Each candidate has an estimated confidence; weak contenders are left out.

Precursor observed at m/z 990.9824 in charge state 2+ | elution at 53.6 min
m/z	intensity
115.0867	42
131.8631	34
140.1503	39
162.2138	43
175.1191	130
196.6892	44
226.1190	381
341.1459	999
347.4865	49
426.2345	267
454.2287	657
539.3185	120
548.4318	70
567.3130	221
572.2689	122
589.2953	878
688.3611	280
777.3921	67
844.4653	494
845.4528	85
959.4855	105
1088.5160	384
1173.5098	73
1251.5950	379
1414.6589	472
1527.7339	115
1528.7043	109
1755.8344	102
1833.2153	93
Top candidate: PQDIIYYEDGVVPTTDR
ID confidence: very high
Intensity explained: 89%
Neutral mass: 1979.950 Da
Order not fixed by the main ion series: P1-Q2, G10-V11, P13-D16
Labelled peaks: 175.1191 [y(1)] | 226.1190 [b(2)] | 341.1459 [b(3)] | 426.2345 [a(4)] | 454.2287 [b(4)] | 539.3185 [a(5)] | 567.3130 [b(5)] | 572.2689 [y(5)-NH3] | 589.2953 [y(5)] | 688.3611 [y(6)] | 844.4653 [y(8)] | 959.4855 [y(9)] | 1088.5160 [y(10)] | 1251.5950 [y(11)] | 1414.6589 [y(12)] | 1527.7339 [y(13)] | 1755.8344 [y(15)]

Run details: The biological material was derived from Homo sapiens. For these spectra the fragmentation method was HCD.